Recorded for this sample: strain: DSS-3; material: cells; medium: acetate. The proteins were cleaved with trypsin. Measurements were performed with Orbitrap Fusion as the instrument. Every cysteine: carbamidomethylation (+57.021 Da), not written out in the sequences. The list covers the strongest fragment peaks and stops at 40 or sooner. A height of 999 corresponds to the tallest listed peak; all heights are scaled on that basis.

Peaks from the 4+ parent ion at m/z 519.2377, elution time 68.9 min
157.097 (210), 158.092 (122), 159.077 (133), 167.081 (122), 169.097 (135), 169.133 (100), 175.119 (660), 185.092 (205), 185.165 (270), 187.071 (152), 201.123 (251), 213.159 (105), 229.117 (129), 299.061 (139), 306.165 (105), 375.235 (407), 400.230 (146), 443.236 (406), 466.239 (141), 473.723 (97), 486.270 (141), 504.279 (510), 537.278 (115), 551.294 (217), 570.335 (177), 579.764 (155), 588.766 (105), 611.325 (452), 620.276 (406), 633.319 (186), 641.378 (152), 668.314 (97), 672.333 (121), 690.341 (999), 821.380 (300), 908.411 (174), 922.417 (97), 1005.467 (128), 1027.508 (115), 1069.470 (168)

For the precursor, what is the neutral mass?
The expression (m/z − 1.00728) × 4 evaluates to 2072.922 Da.

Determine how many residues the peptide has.
Residue count: 20.

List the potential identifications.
{"GSALHAMNGTEPSMGEESIR": "firm"}

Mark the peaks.
175.119 y1, 375.235 y3, 504.279 y4, 633.319 y5, 690.341 y6, 821.380 y7, 908.411 y8, 1005.467 y9, 466.239 b5, 537.278 b6, 668.314 b7, 1069.470 b11, 158.092 y1-NH3, 486.270 y4-H2O, 672.333 y6-H2O, 922.417 b10-H2O, 157.097 internal PS-CO, 159.077 internal SA, 167.081 internal PS-H2O, 185.092 internal PS, 187.071 internal GE, 201.123 internal SI

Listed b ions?
b5, b6, b7 and b11.